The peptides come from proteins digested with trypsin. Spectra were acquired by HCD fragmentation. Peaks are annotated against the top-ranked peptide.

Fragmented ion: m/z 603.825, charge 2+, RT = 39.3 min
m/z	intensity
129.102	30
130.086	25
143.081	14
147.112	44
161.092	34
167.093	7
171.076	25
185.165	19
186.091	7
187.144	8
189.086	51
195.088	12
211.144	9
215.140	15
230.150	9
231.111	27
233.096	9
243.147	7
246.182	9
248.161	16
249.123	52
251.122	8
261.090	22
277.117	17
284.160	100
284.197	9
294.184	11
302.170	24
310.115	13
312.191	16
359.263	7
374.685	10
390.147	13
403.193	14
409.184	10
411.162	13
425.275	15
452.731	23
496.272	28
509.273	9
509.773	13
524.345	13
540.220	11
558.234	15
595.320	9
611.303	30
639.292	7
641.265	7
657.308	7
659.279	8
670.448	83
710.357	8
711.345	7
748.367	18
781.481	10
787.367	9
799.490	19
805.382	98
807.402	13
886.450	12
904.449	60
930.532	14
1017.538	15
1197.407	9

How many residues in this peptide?
It contains 10 residues.

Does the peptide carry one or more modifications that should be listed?
Negative.

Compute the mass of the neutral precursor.
The calculation (m/z − 1.00728) × 2 returns 1205.635 Da.

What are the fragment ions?
147.112,y_1
246.182,y_2
359.263,y_3
670.448,y_6
799.490,y_7
930.532,y_8
277.117,b_2
129.102,y_1-H2O
130.086,y_1-NH3
781.481,y_7-H2O
390.147,b_3-H2O
249.123,a_2
312.191,PLT internal
425.275,PLTL internal
524.345,PLTLV internal

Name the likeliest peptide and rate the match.
EFMEPLTLVK (0.99)
Apparently also in the isolation window: STLVGHDTFTK/2 at m/z 603.31, with b_2 189.086, y_2 248.161, b_3 302.170, y_4 496.272, b_6 595.320, y_5 611.303, y_7 805.382, y_8 904.449, y_9 1017.538